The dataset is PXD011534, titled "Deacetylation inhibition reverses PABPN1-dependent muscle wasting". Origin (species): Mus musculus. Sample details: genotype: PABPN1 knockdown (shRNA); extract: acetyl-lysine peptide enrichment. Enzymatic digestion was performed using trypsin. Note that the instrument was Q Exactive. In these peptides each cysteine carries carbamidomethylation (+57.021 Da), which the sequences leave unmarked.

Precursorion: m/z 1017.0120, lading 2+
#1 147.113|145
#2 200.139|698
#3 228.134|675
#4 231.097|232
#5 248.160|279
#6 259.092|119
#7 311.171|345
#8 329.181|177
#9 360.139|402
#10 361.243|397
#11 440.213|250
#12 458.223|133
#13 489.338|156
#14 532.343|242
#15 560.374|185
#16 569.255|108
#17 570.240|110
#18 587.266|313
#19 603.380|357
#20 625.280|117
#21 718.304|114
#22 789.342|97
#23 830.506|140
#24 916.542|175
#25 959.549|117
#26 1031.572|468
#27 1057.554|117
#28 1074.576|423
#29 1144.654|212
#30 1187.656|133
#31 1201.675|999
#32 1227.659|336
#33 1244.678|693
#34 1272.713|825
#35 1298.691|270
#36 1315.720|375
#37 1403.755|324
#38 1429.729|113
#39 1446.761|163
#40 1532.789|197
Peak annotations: 147.113 -> y1 +K, 248.160 -> y2 +T, 361.243 -> y3 +L, 532.343 -> y4 +K(+43.01), 603.380 -> y5 +A, 830.506 -> y7 +NI, 959.549 -> y8 +E, 1074.576 -> y9 +D, 1187.656 -> y10 +L, 1244.678 -> y11 +G, 1315.720 -> y12 +A, 1446.761 -> y13 +M, 228.134 -> b2 +NL, 329.181 -> b3 +T, 458.223 -> b4 +E, 587.266 -> b5 +E, 718.304 -> b6 +M, 789.342 -> b7 +A, 1057.554 -> y9-NH3, 1227.659 -> y11-NH3, 1298.691 -> y12-NH3, 1429.729 -> y13-NH3, 311.171 -> b3-H2O, 440.213 -> b4-H2O, 569.255 -> b5-H2O, 570.240 -> b5-NH3, 200.139 -> a2, 231.097 -> internal TE, 259.092 -> internal EE, 360.139 -> internal TEE
Best candidate: NLTEEMAGLDENIAK(+43.01)LTK [90%]
Modified residues: carbamylation on K15
Calculated monoisotopic mass: 2032.0147 Da
Precursor mass error: -2.6 ppm
Share of listed intensity explained: 69%
Observed mass: 2032.009 Da
Residues whose order the peaks leave open: N1-L2, N12-I13